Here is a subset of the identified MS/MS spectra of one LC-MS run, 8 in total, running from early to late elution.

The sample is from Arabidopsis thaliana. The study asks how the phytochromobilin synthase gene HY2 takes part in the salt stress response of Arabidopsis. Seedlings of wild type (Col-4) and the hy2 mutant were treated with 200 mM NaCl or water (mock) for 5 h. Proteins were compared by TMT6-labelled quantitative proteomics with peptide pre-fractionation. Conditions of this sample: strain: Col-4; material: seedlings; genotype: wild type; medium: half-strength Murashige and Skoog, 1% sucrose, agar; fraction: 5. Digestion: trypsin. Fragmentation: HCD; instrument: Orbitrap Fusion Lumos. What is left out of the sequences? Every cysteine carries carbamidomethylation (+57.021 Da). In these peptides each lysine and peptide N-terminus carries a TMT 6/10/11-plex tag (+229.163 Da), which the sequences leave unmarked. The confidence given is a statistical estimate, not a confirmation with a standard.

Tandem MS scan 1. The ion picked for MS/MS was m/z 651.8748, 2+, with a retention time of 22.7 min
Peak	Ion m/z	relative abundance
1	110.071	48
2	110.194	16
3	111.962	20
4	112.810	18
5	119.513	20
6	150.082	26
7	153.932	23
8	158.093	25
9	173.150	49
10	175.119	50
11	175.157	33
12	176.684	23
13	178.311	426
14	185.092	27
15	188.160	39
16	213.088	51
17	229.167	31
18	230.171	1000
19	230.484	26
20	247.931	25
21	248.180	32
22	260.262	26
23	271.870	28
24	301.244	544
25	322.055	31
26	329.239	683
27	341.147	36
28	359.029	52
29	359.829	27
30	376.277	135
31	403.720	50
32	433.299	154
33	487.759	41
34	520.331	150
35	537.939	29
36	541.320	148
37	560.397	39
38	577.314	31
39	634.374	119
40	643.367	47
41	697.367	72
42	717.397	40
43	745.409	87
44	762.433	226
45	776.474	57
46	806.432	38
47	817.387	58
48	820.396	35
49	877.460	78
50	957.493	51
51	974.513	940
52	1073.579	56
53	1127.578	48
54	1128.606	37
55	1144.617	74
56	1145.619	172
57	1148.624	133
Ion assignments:
376.28: y1 +K
433.30: y2 +G
520.33: y3 +S
634.37: y4 +N
762.43: y5 +Q
877.46: y6 +D
974.51: y7 +P
487.76: y7 2+
329.24: b1 +V
541.32: b3 +PD
745.41: y5-NH3
957.49: y7-NH3
301.24: a1
643.37: precursor-NH3 2+
185.09: internal-PD-CO
213.09: internal-PD
341.15: internal-PDQ
230.17: cleaved tag
Interpretation: VPDQNSGK
How sure: 0.99
Modifications: only the fixed ones
Order taken from the database: none

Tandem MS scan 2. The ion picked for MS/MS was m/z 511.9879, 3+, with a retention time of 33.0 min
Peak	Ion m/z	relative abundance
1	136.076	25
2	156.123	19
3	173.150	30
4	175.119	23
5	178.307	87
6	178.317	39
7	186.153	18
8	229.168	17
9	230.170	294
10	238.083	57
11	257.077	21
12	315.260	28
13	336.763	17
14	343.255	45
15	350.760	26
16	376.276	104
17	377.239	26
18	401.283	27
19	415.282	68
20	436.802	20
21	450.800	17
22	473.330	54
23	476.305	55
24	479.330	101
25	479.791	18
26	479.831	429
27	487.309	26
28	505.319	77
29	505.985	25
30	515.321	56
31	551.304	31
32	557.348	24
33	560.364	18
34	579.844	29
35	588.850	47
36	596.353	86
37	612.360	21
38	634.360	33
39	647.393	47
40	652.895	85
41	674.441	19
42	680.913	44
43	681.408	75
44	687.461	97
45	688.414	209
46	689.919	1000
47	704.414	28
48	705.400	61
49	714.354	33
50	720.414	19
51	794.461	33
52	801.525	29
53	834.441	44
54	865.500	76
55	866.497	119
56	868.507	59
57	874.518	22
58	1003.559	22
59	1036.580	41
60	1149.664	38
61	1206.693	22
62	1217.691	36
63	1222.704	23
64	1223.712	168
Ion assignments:
376.28: y1 +K
505.32: y2 +E
634.36: y3 +E
705.40: y4 +A
834.44: y5 +E
596.35: y6 2+ +K
343.26: b1 +I
350.76: b2 2+ +K
415.28: b3 2+ +E
450.80: b4 2+ +A
515.32: b5 2+ +E
579.84: b6 2+ +E
487.31: y2-H2O
315.26: a1
505.99: precursor-H2O 3+
230.17: cleaved tag
Interpretation: IKEAEEK
How sure: 0.99
Modifications: only the fixed ones
Protein match: 20 kDa chaperonin, chloroplastic (CPN20, O65282)
Residues: 73-79
Species: Arabidopsis thaliana
Order taken from the database: none

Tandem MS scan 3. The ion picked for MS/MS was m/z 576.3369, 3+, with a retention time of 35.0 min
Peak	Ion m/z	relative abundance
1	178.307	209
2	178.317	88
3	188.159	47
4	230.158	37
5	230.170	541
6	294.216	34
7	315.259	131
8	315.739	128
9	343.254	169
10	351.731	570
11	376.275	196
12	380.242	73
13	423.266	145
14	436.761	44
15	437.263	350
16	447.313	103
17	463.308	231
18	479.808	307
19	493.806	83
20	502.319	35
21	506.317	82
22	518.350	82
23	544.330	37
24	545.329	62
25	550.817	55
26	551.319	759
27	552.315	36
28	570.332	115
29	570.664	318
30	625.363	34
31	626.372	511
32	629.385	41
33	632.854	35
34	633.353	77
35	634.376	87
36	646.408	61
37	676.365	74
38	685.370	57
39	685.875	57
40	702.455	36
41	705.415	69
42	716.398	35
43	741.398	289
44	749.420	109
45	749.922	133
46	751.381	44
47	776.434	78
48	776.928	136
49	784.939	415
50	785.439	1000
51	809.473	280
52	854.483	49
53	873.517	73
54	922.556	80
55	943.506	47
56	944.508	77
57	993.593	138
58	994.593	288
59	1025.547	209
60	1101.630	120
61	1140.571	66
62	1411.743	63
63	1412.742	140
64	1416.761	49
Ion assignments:
376.28: y1 +K
463.31: y2 +S
626.37: y3 +Y
741.40: y4 +D
854.48: y5 +I
1025.55: y7 +GN
1140.57: y8 +D
294.22: b1 2+ +K
702.46: b2 +D
351.73: b2 2+
380.24: b3 2+ +G
873.52: b4 +N
437.26: b4 2+
493.81: b5 2+ +I
1101.63: b6 +D
551.32: b6 2+
632.85: b7 2+ +Y
676.37: b8 2+ +S
570.33: precursor-H2O 3+
570.66: precursor-NH3 3+
230.17: cleaved tag
Interpretation: KDGNIDYSK
How sure: 0.99
Modifications: only the fixed ones
Order taken from the database: none

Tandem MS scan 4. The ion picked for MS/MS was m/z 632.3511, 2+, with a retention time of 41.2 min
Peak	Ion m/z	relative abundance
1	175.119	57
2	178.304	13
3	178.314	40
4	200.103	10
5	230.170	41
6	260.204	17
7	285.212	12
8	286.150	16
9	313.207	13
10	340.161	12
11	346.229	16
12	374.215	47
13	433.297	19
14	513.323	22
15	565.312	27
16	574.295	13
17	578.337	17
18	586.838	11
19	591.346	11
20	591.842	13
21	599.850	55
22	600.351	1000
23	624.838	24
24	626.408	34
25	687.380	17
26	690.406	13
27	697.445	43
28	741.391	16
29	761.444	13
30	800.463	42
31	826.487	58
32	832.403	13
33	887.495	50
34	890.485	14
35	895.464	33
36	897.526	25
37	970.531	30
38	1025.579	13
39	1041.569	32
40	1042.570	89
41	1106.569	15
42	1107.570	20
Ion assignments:
175.12: y1 +R
374.22: y3 +AQ
574.30: y5 +AE
687.38: y6 +L
800.46: y7 +L
887.50: y8 +S
690.41: b4
761.44: b5 +A
890.49: b6 +E
286.15: y2-NH3
513.32: b3-CH4SO
626.41: b4-CH4SO
697.45: b5-CH4SO
826.49: b6-CH4SO
897.53: b7-CH4SO
1025.58: b8-CH4SO
600.35: precursor-CH4SO 2+
230.17: cleaved tag
Interpretation: M(ox)SLLAEAQR
How sure: 0.90
Modifications: oxidation on M1
Order taken from the database: A7-Q8

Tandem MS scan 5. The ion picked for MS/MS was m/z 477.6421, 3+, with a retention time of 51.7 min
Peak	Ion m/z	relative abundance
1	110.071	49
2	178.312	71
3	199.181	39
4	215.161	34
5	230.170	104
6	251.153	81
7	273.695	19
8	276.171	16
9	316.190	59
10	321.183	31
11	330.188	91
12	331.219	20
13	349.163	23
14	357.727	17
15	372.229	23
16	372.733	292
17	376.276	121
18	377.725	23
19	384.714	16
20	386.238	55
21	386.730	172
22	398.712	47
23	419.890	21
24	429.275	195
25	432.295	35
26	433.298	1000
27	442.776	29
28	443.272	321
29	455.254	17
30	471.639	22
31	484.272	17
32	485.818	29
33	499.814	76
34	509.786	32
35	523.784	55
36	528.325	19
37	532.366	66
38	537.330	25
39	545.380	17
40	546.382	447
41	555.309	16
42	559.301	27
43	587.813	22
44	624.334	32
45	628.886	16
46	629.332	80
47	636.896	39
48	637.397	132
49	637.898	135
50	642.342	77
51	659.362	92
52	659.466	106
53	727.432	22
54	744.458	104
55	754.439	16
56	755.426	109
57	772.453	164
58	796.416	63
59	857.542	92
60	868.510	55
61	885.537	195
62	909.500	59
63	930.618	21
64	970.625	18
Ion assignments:
376.28: y1 +K
433.30: y2 +G
546.38: y3 +I
273.70: y3 2+
659.47: y4 +L
930.62: y7 +ASL
251.15: b2 2+ +RD
659.36: b4 +AS
330.19: b4 2+
772.45: b5 +L
386.73: b5 2+
885.54: b6 +L
443.27: b6 2+
499.81: b7 2+ +I
528.33: b8 2+ +G
484.27: b2-NH3
555.31: b3-NH3
642.34: b4-NH3
321.18: b4-H2O 2+
754.44: b5-H2O
755.43: b5-NH3
377.73: b5-H2O 2+
868.51: b6-NH3
744.46: a5
857.54: a6
471.64: precursor-H2O 3+
230.17: cleaved tag
Interpretation: RDASLLIGK
How sure: 0.99
Modifications: only the fixed ones
Order taken from the database: R1-D2, A3-S4

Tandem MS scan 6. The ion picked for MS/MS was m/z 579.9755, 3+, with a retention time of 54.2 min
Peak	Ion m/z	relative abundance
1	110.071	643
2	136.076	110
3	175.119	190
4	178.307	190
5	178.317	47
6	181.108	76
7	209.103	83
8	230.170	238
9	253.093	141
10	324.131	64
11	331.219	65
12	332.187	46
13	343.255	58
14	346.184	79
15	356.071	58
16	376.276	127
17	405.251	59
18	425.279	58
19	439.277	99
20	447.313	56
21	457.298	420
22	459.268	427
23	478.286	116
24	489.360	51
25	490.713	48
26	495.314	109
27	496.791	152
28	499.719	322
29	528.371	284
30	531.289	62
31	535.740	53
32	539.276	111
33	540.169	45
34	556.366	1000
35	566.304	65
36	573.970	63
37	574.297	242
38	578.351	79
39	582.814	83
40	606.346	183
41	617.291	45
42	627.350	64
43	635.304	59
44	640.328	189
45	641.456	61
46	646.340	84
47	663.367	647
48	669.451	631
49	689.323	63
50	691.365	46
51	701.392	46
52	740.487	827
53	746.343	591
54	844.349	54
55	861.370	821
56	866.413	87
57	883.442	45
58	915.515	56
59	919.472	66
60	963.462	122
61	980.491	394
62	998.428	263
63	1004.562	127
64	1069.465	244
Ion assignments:
175.12: y1 +R
346.18: y3 +GN
459.27: y4 +L
574.30: y5 +D
689.32: y6 +D
746.34: y7 +G
861.37: y8 +D
998.43: y9 +H
499.72: y9 2+
1069.47: y10 +A
343.26: b1 +L
457.30: b2 +N
556.37: b3 +V
669.45: b4 +I
740.49: b5 +A
439.28: b6 2+ +H
496.79: b7 2+ +D
582.81: b9 2+ +GD
640.33: b10 2+ +D
844.35: y8-NH3
490.71: y9-H2O 2+
528.37: a3
641.46: a4
573.97: precursor-H2O 3+
181.11: internal-AH-CO
209.10: internal-AH
253.09: internal-HD
324.13: internal-AHD
110.07: H immonium
230.17: cleaved tag
Interpretation: LNVIAHDGDDLGNR
How sure: 0.99
Modifications: only the fixed ones
Order taken from the database: G12-N13

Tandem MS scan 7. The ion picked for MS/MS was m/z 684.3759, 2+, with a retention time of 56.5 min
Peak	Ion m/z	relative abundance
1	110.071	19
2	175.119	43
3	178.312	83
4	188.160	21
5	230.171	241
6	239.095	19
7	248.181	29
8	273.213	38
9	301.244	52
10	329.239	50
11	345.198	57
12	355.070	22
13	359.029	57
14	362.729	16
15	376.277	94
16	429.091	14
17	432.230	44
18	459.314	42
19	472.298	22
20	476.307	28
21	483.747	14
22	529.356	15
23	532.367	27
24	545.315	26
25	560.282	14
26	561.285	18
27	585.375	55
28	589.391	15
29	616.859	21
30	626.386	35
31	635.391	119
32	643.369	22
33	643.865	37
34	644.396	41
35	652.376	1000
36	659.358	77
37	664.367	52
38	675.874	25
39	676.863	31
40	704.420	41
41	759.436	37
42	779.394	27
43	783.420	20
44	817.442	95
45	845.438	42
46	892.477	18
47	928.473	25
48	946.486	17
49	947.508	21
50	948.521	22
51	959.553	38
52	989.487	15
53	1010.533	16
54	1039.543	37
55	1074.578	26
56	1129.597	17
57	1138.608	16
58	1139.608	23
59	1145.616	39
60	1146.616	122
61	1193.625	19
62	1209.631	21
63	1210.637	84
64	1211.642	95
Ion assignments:
376.28: y1 +K
345.20: b1 +D
432.23: b2 +S
545.32: b3 +L
659.36: b4 +N
845.44: b5 +W
459.31: y2-CH4SO
759.44: y4-CH4SO
959.55: y6-CH4SO
928.47: b6-CH4SO
817.44: a5
652.38: precursor-CH4SO 2+
230.17: cleaved tag
Interpretation: DSLNWM(ox)K
How sure: 0.90
Modifications: oxidation on M6
Order taken from the database: none
Looks chimeric with: VFIDQCK (2+), giving b2 476.31, b3 589.39, y3 664.37, b4 704.42, y4 779.39, y5 892.48, y6 1039.54

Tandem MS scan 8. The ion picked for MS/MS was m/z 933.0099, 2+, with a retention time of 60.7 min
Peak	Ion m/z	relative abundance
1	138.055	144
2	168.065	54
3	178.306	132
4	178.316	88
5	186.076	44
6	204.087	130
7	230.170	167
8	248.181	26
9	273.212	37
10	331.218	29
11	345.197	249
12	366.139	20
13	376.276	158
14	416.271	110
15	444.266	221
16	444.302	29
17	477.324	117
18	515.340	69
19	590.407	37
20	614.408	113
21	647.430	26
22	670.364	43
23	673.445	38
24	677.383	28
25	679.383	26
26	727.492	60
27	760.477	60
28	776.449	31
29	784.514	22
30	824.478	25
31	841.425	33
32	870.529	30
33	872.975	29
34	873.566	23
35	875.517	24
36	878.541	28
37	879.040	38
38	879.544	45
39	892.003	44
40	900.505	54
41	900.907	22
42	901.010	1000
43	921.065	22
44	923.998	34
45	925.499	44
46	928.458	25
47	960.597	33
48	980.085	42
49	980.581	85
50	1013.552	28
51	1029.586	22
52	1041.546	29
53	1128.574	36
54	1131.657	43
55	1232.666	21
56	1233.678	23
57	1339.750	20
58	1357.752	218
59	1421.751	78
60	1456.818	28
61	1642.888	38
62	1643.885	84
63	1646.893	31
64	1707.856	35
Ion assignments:
376.28: y1 +K
477.32: y2 +T
590.41: y3 +I
824.48: y5 +SM(ox)
1421.75: y11
345.20: b1 +D
444.27: b2 +V
670.36: b4 +PE
841.43: b6 +GN
928.46: b7 +S
1041.55: b8 +L
1128.57: b9 +S
673.45: y4-CH4SO
760.48: y5-CH4SO
873.57: y6-CH4SO
960.60: y7-CH4SO
1131.66: y9-CH4SO
1357.75: y11-CH4SO
1456.82: y12-CH4SO
416.27: a2
1013.55: a8
901.01: precursor-CH4SO 2+
924.00: precursor-H2O 2+
230.17: cleaved tag
Interpretation: DVPEGNSLSM(ox)ITK
How sure: 0.99
Modifications: oxidation on M10
Order taken from the database: P3-E4, G5-N6